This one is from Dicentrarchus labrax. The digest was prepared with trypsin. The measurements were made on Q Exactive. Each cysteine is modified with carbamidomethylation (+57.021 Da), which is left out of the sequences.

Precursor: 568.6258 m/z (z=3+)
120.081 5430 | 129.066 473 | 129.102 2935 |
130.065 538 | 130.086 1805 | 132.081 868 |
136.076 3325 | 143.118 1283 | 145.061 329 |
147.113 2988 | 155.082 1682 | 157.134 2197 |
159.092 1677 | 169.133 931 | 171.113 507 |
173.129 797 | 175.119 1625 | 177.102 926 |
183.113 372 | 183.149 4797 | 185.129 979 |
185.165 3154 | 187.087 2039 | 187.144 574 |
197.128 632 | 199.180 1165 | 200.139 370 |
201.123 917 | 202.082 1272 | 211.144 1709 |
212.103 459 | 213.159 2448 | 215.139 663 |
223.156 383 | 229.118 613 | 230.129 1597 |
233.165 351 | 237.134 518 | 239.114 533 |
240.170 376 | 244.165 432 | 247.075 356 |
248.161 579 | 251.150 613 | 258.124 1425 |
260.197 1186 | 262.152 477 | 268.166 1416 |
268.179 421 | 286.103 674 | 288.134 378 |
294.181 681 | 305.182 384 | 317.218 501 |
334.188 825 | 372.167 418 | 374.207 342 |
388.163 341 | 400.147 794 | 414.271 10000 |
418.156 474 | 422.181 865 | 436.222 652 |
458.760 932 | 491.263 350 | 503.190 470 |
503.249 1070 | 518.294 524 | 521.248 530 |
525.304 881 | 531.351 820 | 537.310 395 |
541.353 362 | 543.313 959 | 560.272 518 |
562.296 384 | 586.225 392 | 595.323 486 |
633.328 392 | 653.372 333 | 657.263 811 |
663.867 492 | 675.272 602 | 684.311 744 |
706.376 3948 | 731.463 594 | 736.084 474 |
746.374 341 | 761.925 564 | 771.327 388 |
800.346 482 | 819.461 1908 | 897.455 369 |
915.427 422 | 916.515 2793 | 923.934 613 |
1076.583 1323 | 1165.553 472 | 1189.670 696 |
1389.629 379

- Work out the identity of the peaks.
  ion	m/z
y1	147.113
y2	260.197
y3	317.218
y4	414.271
y5	543.313
y6	706.376
y7	819.461
y8	916.515
y8²⁺	458.760
b2	258.124
b3	372.167
b6	675.272
y1-H2O	129.102
y1-NH3	130.086
y5-H2O	525.304
b6-H2O	657.263
b7-NH3	771.327
a2	230.129
internal PGL	268.166
internal PIY	374.207
internal WNS	388.163
internal NSDT	418.156
internal WNSD	503.190
internal PIYE	503.249
immonium Y	136.076
immonium W	159.092

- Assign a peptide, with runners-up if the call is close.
  AWNSDTLPIYEPGLK (99%)

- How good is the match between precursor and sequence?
  We calculate m/z 568.6262, so the error is -0.6 ppm.